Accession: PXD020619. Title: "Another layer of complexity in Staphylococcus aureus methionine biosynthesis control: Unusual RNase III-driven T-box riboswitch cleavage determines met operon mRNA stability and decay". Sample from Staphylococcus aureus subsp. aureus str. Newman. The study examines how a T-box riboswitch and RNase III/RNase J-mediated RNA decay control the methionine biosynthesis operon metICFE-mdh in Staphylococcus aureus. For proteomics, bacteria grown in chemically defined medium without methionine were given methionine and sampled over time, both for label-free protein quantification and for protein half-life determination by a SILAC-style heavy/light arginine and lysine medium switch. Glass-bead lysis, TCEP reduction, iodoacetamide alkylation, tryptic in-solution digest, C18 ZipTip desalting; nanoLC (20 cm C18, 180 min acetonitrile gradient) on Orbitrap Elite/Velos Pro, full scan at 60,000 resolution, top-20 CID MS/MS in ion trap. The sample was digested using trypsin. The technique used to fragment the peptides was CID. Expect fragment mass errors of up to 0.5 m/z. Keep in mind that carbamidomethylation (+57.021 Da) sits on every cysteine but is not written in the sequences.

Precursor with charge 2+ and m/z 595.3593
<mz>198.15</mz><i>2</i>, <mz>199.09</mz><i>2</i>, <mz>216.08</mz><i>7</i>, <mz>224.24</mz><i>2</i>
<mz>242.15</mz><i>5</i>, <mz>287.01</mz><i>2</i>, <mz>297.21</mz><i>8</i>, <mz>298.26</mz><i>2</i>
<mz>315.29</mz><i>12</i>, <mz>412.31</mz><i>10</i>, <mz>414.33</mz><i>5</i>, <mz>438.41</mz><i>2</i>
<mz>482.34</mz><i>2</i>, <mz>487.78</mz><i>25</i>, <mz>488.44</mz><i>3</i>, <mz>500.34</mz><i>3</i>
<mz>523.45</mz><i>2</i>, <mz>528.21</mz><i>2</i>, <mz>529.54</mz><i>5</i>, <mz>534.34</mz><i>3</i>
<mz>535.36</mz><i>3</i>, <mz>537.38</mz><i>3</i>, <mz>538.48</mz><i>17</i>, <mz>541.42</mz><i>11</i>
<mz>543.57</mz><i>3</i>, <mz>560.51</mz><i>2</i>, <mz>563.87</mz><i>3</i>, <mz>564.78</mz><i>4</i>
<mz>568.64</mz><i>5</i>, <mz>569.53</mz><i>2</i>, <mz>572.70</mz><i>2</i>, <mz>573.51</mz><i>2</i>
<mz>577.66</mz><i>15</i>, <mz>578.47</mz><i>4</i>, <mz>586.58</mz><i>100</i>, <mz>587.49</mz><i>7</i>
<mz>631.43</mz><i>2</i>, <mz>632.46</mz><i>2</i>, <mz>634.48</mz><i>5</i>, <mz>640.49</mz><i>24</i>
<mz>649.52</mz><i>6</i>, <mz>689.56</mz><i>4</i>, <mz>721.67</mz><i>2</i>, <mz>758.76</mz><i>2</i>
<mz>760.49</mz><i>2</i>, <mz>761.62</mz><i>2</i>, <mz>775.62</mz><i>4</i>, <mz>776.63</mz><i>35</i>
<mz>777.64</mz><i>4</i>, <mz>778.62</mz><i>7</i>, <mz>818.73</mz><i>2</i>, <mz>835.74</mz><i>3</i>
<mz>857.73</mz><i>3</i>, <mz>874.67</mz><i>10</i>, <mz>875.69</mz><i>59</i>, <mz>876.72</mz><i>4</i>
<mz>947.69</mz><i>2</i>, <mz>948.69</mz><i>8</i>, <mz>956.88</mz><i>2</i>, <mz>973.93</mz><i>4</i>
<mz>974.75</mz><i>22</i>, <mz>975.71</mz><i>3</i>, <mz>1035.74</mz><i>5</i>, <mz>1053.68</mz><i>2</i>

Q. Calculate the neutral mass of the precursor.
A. It is 1188.704 Da, since (m/z − 1.00728) × 2 gives that value.

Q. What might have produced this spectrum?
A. NTVVK(+8)VEGISK(+8)
P(correct): 0.99

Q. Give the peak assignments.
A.
198.15 → b_2-H2O
224.24 → y_2-H2O
242.15 → y_2
297.21 → b_3-H2O
315.29 → b_3
412.31 → y_4
414.33 → b_4
438.41 → y_8^2+
487.78 → y_9^2+
523.45 → y_5-H2O
538.48 → y_10^2+
541.42 → y_5
586.58 → precursor-H2O^2+
631.43 → b_6-H2O
640.49 → y_6
649.52 → b_6
760.49 → b_7-H2O
776.63 → y_7
777.64 → y_7 M+1
778.62 → b_7
857.73 → y_8-H2O
875.69 → y_8
876.72 → y_8 M+1
948.69 → b_9
974.75 → y_9
975.71 → y_9 M+1
1035.74 → b_10

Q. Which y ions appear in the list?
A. y2, y4, y5, y6, y7, y8, y9 and y10.

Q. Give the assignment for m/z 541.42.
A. The peak at m/z 541.42 is assigned to y_5, which represents the last 5 residues (EGISK), charge 1+.

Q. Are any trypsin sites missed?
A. The peptide contains none.

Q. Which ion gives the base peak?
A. At m/z 586.58 the ion is precursor-H2O^2+, which denotes the whole peptide after loss of water.